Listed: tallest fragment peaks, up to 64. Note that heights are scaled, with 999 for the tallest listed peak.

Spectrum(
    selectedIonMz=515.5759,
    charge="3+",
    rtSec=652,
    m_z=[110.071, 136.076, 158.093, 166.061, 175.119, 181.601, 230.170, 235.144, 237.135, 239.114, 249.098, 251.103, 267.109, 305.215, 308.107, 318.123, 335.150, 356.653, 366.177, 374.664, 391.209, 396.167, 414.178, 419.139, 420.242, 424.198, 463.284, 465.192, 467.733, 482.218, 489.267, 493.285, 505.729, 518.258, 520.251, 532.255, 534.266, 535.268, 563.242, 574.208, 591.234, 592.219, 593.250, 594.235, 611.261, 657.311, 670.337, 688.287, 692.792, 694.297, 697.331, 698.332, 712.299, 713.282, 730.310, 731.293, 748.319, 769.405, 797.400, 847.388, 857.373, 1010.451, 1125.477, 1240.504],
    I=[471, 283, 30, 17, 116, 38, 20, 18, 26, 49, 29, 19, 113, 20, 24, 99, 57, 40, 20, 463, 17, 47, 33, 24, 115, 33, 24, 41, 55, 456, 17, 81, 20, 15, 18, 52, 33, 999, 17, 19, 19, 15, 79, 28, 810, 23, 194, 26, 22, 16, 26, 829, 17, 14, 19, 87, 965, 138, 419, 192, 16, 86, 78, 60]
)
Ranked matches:
#1 (+304.21)-DDYVHEFC(+57.02)R, probability 0.99
Mods: a TMTpro tag on the N-terminus and carbamidomethylation on C8 | Monoisotopic mass: 1543.7050 Da | Mass error: +0.6 ppm | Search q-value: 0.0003 | Source protein: NEDD8-activating enzyme E1 regulatory subunit (Nae1, Q8VBW6) | Observed mass: 1543.706 Da | Order not shown by the fragments: none
Fragment assignments: 110.071 immonium H | 136.076 immonium Y | 158.093 y1-NH3 | 175.119 y1 | 237.135 internal VH | 239.114 internal HE-CO | 249.098 internal HE-H2O | 267.109 internal HE | 305.215 whole tag | 308.107 internal FC(+57.02) | 318.123 y2-NH3 | 335.150 y2 | 366.177 internal VHE | 374.664 y5^2 | 396.167 internal HEF-H2O | 414.178 internal HEF | 420.242 b1 | 424.198 y6^2 | 465.192 y3-NH3 | 467.733 b5^2 | 482.218 y3 | 505.729 y7^2 | 532.255 b6^2 | 535.268 b2 | 563.242 y8^2 | 574.208 internal HEFC(+57.02) | 593.250 y4-H2O | 594.235 y4-NH3 | 611.261 y4 | 670.337 a3 | 698.332 b3 | 730.310 y5-H2O | 731.293 y5-NH3 | 748.319 y5 | 769.405 a4 | 797.400 b4 | 847.388 y6 | 1010.451 y7 | 1125.477 y8

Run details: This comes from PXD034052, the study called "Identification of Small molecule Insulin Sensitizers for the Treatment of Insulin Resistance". Organism of origin: Mus musculus. Experimental condition: multiplex: pooled TMTpro-16plex channels of mixed experimental conditions. Proteins were proteolysed with trypsin. Mass spectrometer Orbitrap Eclipse, fragmentation HCD.